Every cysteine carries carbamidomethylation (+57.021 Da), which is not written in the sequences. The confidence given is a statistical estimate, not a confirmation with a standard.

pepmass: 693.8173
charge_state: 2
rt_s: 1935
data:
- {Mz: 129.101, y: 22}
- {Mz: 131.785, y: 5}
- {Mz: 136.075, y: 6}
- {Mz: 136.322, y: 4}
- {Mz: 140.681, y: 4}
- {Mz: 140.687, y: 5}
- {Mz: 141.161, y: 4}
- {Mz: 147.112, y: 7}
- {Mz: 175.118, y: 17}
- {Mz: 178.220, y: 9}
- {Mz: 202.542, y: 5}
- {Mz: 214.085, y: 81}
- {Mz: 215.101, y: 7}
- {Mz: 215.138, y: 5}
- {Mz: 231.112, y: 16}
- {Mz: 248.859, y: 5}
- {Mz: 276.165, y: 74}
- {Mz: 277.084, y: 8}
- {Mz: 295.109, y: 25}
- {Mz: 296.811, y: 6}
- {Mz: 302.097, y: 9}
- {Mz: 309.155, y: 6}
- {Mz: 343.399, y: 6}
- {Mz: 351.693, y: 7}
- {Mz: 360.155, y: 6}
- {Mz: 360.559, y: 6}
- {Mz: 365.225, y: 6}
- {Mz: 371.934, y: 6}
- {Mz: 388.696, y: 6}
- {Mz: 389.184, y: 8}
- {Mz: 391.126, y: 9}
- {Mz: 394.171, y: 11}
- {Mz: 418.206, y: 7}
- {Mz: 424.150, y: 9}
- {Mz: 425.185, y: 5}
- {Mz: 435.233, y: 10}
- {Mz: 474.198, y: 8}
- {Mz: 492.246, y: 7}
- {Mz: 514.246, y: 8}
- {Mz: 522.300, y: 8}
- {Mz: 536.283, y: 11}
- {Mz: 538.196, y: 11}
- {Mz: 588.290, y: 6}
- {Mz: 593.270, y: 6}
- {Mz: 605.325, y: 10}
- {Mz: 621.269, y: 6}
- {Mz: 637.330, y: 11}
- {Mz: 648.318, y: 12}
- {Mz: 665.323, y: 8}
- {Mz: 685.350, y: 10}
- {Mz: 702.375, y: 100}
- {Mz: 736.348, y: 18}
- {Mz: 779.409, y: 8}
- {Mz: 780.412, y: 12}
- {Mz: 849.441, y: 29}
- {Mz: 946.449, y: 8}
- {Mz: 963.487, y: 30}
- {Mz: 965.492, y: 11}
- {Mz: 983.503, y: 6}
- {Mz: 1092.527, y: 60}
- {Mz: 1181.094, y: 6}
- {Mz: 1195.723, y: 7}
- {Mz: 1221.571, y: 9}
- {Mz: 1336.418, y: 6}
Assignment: FM[+15.9949]ENFPITDTR, probability 99%
Modified residues: oxidation on M2 | Molecular formula: C61H91N15O20S | Mass error: -6.1 ppm | Bonds covered: 8 of 10 | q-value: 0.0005 | Source protein: DNA-directed RNA polymerase subunit beta (rpoB, A5FIJ3) | Position in protein: 53-63 | Precursor neutral mass: 1385.620 Da | Peptide ends: one end was not made by the enzyme
Matched peaks: {"y1+": 175.118, "y2+": 276.165, "y4+": 492.246, "y5+": 605.325, "y6+": 702.375, "y6++": 351.693, "y7+": 849.441, "y8+": 963.487, "y9+": 1092.527, "b2+": 295.109, "b3+": 424.150, "b4+": 538.196, "y5-NH3+": 588.290, "y6-NH3+": 685.350, "y8-NH3+": 946.449, "b2-CH4SO+": 231.112, "b3-CH4SO+": 360.155, "b4-CH4SO+": 474.198, "internal-IT": 215.138, "internal-M[+15.9949]E": 277.084, "internal-M[+15.9949]EN": 391.126}

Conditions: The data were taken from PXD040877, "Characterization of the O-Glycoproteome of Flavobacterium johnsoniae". This sample is of Flavobacterium johnsoniae UW101 origin. Cleavage enzyme: trypsin. Instrument: Orbitrap Fusion Lumos.